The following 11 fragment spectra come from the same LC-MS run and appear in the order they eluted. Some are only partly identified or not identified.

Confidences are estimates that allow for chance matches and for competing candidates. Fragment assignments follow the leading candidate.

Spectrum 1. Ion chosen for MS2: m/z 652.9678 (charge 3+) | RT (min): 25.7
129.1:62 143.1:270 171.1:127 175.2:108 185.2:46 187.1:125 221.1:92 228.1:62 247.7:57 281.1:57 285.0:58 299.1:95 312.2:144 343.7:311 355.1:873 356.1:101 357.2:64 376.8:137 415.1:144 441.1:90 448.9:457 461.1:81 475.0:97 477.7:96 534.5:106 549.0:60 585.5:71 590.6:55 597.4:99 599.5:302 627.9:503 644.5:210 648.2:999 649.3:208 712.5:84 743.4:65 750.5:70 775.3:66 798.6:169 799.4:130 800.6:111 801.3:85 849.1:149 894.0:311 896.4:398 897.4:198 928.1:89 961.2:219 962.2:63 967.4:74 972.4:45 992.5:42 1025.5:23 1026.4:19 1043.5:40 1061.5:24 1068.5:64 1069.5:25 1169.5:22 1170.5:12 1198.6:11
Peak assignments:
y8++: 448.9
y8+: 896.4
y17++: 894.0
a2+: 143.1
y8+ M+1: 897.4
y2+: 312.2
b2+: 171.1
y1+: 175.2
y15+++ or y10++: 534.5
y5+: 597.4
y5++: 299.1
y3++: 221.1
y3+: 441.1
y15++: 801.3
y6+: 712.5
y9+: 967.4
y11++: 585.5
y14++: 743.4
y10+: 1068.5
b3+: 228.1
b10-H2O+: 972.4
b11-H2O+: 1043.5
y10+ M+1: 1069.5
b11+: 1061.5
y11+: 1169.5
y11+ M+1: 1170.5
Leading candidate: GLGEDQSTTTAPSN[+0.9840]GVEHR
Match probability: 98%

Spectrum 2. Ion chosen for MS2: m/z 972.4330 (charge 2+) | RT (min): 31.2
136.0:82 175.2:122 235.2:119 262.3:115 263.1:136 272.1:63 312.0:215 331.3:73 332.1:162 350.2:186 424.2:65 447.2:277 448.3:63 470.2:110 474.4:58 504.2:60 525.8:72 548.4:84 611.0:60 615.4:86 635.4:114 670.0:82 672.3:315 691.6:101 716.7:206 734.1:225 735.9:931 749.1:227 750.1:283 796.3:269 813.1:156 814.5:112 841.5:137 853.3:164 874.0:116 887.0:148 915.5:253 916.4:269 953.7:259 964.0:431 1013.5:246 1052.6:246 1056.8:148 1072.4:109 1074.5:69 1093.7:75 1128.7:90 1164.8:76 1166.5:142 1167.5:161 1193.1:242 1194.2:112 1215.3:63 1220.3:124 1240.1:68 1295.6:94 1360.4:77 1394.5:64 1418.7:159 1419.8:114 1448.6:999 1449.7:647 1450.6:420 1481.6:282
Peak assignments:
y14+: 1481.6
y4+: 447.2
y10+: 1052.6
b3+: 350.2
b3-H2O+: 332.1
y11+: 1166.5
y16++: 841.5
b2+: 263.1
y1+: 175.2
a2+: 235.2
y2+: 262.3
y6+: 635.4
y12+: 1295.6
y5+: 548.4
Y immonium: 136.0
y4+ M+1: 448.3
y9-H2O++: 474.4
Leading candidate: VYSLGEENSTN[+0.9840]NSTGQSR
Match probability: 55%
Lower-ranked matches: VYSLGEENSTNN[+0.9840]STGQSR - 35%; VYSLGEEN[+0.9840]STNNSTGQSR - 5%
Positional isomers that this scan does not fully resolve.

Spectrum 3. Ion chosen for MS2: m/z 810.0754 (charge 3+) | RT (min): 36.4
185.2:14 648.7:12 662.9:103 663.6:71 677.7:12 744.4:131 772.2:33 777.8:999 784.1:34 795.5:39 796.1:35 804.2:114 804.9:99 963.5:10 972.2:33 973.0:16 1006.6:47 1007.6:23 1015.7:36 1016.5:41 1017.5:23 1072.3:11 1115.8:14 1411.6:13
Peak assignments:
precursor-H3PO4+++: 777.8
b14-H3PO4++ or y21+++: 744.4
precursor-H2O+++: 804.2
y13++: 662.9
y19++: 1015.7
y15++: 796.1
y18++: 972.2
Leading candidate: TPSISPVRVS[+79.9663]PNNRSASAPASPR
Match probability: 40%
Lower-ranked matches: TPSIS[+79.9663]PVRVSPNNRSASAPASPR - 30%; T[+79.9663]PSISPVRVSPNNRSASAPASPR - 5%
Positional isomers that this scan does not fully resolve.

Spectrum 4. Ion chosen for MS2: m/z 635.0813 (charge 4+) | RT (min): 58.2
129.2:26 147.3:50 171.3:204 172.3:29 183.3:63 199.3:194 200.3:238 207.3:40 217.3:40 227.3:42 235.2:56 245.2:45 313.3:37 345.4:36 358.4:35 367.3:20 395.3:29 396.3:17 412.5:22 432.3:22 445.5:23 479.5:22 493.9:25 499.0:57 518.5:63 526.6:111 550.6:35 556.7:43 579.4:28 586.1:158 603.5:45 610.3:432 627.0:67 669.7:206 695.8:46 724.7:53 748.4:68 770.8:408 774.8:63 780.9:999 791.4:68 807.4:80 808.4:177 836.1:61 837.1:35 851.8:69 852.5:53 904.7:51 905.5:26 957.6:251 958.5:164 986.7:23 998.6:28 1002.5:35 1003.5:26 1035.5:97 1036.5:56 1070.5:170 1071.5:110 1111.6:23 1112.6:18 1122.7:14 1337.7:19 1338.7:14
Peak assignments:
y21+++: 780.9
y12++: 669.7
a2+: 171.3
b2+: 199.3
b10-NH3+: 1070.5
b10-NH3+ M+1: 1071.5
y15++: 836.1
y16++: 904.7
y1+: 147.3
y3+: 345.4
y10+: 1111.6
b4+: 367.3
y12+: 1337.7
y10+ M+1: 1112.6
y12+ M+1: 1338.7
Leading candidate: TPPASLYHGYLPEN[+0.9840]GVLRPEPTK
Match probability: 90%

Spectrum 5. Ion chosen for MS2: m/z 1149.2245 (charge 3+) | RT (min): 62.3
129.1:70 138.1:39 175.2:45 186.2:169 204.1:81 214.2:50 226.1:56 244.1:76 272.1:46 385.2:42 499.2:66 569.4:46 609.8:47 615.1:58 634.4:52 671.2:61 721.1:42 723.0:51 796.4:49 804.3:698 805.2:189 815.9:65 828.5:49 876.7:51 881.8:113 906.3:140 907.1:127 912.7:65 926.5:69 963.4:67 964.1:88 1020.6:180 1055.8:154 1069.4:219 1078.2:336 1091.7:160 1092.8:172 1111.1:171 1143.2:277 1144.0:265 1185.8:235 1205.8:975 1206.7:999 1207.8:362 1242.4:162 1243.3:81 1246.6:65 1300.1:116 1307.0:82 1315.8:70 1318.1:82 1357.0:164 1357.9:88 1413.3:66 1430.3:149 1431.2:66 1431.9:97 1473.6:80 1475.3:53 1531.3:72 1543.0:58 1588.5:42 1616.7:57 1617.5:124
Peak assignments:
b11+: 1206.7
b11+ M+1: 1207.8
y30+++: 1078.2
precursor-H2O+++: 1143.2
y22++: 1185.8
y9+: 1020.6
y31+++ or y21-H2O++: 1111.1
a2+: 186.2
y25++: 1357.0
y23++: 1242.4
y20++: 1055.8
y26++: 1430.3
y17++ or y8-NH3+: 906.3
y24++: 1300.1
y27++: 1473.6
y1-H2O+: 129.1
y18++: 963.4
b5+: 499.2
y5+: 634.4
b2+: 214.2
y11++: 609.8
Leading candidate: NVGNNSFNDIMEANLPSPSPKPTPSSDMTVRK as its M+1 isotope
Match probability: 80%

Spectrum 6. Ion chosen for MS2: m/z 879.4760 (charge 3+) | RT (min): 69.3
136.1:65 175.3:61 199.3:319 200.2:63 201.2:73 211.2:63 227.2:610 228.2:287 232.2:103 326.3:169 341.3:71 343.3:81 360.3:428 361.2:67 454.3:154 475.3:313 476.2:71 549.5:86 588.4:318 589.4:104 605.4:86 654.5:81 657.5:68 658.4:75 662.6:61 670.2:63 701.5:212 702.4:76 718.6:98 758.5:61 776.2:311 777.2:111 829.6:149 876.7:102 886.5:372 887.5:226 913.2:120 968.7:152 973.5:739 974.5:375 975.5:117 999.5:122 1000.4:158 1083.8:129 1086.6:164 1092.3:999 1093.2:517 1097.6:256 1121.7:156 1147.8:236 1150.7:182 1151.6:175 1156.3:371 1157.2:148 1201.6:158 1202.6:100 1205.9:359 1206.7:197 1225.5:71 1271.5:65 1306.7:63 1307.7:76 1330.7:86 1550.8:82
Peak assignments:
y21++: 1092.3
y10+: 973.5
b2+: 227.2
y4+: 360.3
y10+ M+1: 974.5
y9+: 886.5
y22++: 1156.3
y23++: 1205.9
a2+: 199.3
y6+: 588.4
y5+: 475.3
b14++: 776.2
y9+ M+1: 887.5
y7+: 701.5
a11+: 1150.7
b3+: 326.3
y11+: 1086.6
y12+: 1201.6
b10+: 1121.7
b4+: 454.3
b18++: 968.7
y8+: 829.6
y6+ M+1: 589.4
y2+: 232.2
y12+ M+1: 1202.6
b13++: 718.6
y13+: 1330.7
b14+: 1550.8
y7+ M+1: 702.4
y19+++: 658.4
y5+ M+1: 476.2
y4+ M+1: 361.2
b12+: 1306.7
y1+: 175.3
y15++: 758.5
Leading candidate: LLVQPIREATGQEDISGQLIN[+0.9840]GAGR
Match probability: 98%

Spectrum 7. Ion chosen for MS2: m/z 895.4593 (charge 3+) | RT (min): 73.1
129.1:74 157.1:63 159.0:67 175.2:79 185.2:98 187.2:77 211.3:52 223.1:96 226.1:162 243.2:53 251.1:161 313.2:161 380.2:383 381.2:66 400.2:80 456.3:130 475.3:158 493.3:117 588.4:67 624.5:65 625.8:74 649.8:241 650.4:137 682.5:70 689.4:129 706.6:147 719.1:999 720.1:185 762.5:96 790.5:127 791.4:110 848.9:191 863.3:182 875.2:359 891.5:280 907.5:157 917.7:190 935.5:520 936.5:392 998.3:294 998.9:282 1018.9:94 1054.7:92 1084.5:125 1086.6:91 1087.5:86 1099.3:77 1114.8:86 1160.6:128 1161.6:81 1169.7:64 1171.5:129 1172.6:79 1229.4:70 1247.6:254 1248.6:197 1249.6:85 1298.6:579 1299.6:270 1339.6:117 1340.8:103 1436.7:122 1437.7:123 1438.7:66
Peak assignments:
y14++: 719.1
b8+: 935.5
b8+ M+1: 936.5
y17++: 875.2
b11+: 1247.6
b11+ M+1: 1248.6
a8+: 907.5
b3+: 456.3
y11+ or y23++: 1171.5
b10+: 1160.6
y8+: 790.5
y10+: 1084.5
y14+ M+1: 1437.7
y14+: 1436.7
y13+: 1339.6
y13+ M+1: 1340.8
y15++: 762.5
y22++: 1114.8
b10+ M+1: 1161.6
y1+: 175.2
a1+: 129.1
b5+: 682.5
W immonium: 159.0
b11++: 624.5
y1-H2O+: 157.1
Leading candidate: RWLPEGPVPQSPPASMYGSTGSLIR as its M+1 isotope
Match probability: 90%

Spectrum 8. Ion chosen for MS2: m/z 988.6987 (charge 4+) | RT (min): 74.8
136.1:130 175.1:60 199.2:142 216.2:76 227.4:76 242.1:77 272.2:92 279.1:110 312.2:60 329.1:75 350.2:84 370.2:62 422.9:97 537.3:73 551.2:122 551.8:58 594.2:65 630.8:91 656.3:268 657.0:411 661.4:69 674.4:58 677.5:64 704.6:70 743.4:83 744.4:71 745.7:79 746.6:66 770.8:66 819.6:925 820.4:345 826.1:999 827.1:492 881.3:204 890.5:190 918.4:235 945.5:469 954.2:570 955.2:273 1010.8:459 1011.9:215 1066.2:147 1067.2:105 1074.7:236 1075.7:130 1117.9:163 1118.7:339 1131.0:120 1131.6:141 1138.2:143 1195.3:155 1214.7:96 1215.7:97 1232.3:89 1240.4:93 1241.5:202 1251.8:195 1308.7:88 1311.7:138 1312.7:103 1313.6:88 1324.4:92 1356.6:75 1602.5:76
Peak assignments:
y15++: 826.1
y17++: 954.2
y18++: 1010.8
y19++: 1074.7
y20++: 1117.9
Y immonium: 136.1
b2+: 279.1
b12+: 1324.4
y22++: 1232.3
b14+: 1602.5
y6++: 329.1
b4+: 537.3
b5+: 594.2
y12++: 677.5
y1+: 175.1
Leading candidate: YDEEGGGEEDQDYDLSQLQQPEAMEHVLSKTPGVR as its M+2 isotope
Match probability: 90%

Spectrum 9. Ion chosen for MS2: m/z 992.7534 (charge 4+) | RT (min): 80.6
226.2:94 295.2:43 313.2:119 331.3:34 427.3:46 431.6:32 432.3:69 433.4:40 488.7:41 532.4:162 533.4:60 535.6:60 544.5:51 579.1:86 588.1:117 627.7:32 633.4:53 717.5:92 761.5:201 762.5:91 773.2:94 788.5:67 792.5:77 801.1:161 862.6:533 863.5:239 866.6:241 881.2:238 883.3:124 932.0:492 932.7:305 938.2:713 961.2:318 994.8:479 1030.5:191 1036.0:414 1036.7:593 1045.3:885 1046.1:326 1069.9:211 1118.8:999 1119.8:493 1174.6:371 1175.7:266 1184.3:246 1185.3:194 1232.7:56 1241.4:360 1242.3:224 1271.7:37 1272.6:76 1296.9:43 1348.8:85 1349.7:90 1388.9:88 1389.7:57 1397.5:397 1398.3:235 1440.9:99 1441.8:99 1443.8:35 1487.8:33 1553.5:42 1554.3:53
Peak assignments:
y21++: 1118.8
y20++: 1045.3
y18++: 938.2
b7+: 862.6
y26+++: 932.0
y19++: 994.8
y29+++ or y20-H2O++: 1036.0
y26++: 1397.5
b10+: 1174.6
y23++: 1241.4
y27+++: 961.2
b10+ M+1: 1175.7
y22++: 1184.3
b15++: 866.6
b7+ M+1: 863.5
y17++: 881.2
y30+++: 1069.9
b6+: 761.5
b4+: 532.4
b14++: 801.1
b10++: 588.1
y27++: 1440.9
y15++: 773.2
y6+: 717.5
b6+ M+1: 762.5
y25++ or b24++: 1348.8
y3+: 432.3
y7+: 788.5
b4+ M+1: 533.4
b5+: 633.4
b9++: 544.5
y29++: 1553.5
y14+: 1443.8
Leading candidate: YRIVTQTPQSPSQNMFTINSETGDIVTVAAGLDREK as its M+1 isotope
Match probability: 95%

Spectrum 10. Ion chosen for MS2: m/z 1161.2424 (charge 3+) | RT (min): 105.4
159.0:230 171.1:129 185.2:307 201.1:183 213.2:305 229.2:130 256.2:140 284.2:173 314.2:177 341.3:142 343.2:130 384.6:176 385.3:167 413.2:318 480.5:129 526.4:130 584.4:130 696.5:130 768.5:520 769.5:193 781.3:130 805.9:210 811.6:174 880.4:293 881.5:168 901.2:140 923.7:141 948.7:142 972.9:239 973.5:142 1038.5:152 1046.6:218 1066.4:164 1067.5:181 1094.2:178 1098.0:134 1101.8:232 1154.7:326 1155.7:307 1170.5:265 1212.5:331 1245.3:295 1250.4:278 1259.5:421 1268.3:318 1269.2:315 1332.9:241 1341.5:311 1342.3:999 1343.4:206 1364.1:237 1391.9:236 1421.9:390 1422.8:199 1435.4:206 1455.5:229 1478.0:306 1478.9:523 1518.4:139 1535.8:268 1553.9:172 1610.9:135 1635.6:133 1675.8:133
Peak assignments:
y23++: 1268.3
b4+: 413.2
y24++: 1341.5
a2+: 185.2
y27++: 1478.0
b2+: 213.2
b14-H2O+: 1535.8
b25++: 1364.1
y15++: 805.9
b3+: 284.2
b14+: 1553.9
a4+: 385.3
a3+: 256.2
y15+: 1610.9
b5+: 526.4
y5+: 584.4
b8-H2O+: 781.3
Leading candidate: LVAEISSVFLDCLYTTDPVTQGNQMNGSPKPR as its M+1 isotope
Match probability: 55%
Lower-ranked matches: LVAEISSVFLDCLYTTDPVTQGNQMN[+0.9840]GSPKPR - 10%

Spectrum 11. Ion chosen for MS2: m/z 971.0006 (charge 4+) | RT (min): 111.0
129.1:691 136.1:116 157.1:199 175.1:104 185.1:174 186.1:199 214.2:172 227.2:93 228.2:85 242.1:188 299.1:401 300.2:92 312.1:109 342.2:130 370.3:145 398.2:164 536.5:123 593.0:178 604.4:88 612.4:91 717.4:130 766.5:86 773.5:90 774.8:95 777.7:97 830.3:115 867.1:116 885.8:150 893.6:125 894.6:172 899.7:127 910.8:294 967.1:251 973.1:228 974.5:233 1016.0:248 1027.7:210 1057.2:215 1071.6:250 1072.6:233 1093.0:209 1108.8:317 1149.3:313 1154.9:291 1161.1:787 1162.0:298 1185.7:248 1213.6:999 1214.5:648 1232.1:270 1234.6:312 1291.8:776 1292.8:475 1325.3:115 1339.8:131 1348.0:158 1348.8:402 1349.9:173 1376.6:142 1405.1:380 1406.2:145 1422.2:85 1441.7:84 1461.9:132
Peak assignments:
y32+++: 1213.6
y23++: 1291.8
y1-H2O+: 129.1
y25++: 1405.1
y20++: 1149.3
y22++: 1234.6
b9+: 1071.6
y18++: 1027.7
b2+: 242.1
b10++: 593.0
a2+: 214.2
y8+: 894.6
y24++: 1348.0
b9++: 536.5
Y immonium: 136.1
y20+++: 766.5
y13+: 1441.7
Leading candidate: KIPDEDFIILIDGLNEAEFHKPDYGDTIVSFLSK as its M+2 isotope
Match probability: 85%
Lower-ranked matches: KIPDEDFIILIDGLN[+0.9840]EAEFHKPDYGDTIVSFLSK as its M+1 isotope - 5%
The 1 Da shift has two readings: isotope or deamidation.

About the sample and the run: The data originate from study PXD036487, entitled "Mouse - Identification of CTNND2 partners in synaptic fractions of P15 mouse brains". Sample source (organism): Mus musculus. Experimental condition: strain: Swiss; material: brain synaptic membrane fraction; time: postnatal day 15. Protein digestion was performed with trypsin. Data were collected with HCD fragmentation on Orbitrap Fusion. Fragment masses are of low resolution, good to about 0.5 m/z.